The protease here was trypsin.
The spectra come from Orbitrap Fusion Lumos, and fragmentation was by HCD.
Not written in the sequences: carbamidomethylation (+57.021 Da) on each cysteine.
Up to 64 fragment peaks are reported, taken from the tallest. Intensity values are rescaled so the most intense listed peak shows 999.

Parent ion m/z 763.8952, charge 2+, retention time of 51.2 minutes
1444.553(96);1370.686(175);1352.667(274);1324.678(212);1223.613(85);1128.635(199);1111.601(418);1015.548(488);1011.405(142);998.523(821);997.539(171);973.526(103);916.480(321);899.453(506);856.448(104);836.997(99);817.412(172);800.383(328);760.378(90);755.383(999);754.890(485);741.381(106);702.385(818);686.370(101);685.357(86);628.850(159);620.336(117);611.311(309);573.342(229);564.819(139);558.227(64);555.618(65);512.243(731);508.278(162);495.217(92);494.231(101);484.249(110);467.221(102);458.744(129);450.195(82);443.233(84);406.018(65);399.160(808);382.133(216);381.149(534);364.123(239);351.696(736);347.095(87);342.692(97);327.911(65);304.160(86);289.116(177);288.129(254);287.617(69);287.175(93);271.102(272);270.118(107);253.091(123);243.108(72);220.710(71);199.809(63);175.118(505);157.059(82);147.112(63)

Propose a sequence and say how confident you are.
(fo)-QNQIVVDEIRER
Probability correct: 90%

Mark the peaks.
precursor-NH3++ 755.383
y8-NH3 998.523
y5 702.385
b3 399.160
b4 512.243
b3-H2O 381.149
y7-NH3 899.453
y1 175.118
y8 1015.548
precursor-H2O++ 754.890
y9-NH3 1111.601
y6-NH3 800.383
y7 916.480
b5 611.311
b11 1352.667
b2 271.102
y4 573.342
b3-NH3 382.133
a11 1324.678
y9 1128.635
y6 817.412
y8-H2O 997.539
y8++ 508.278
y10++ 628.850
y9++ 564.819
y7++ 458.744
b2-H2O 253.091
y10-NH3++ 620.336
a4 484.249
b4-H2O 494.231
b4-NH3 495.217
y2 304.160
y5-NH3 685.357
y3-NH3 443.233
b1 157.059
a2 243.108

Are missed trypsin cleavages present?
1, on the C-terminal side of R10.

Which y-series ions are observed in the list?
y1, y2, y4, y5, y6, y7, y8, y9 and y10.

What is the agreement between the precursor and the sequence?
Referenced to the computed m/z of 763.8997, the error is -5.9 ppm.

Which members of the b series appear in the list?
b1, b2, b3, b4, b5 and b11.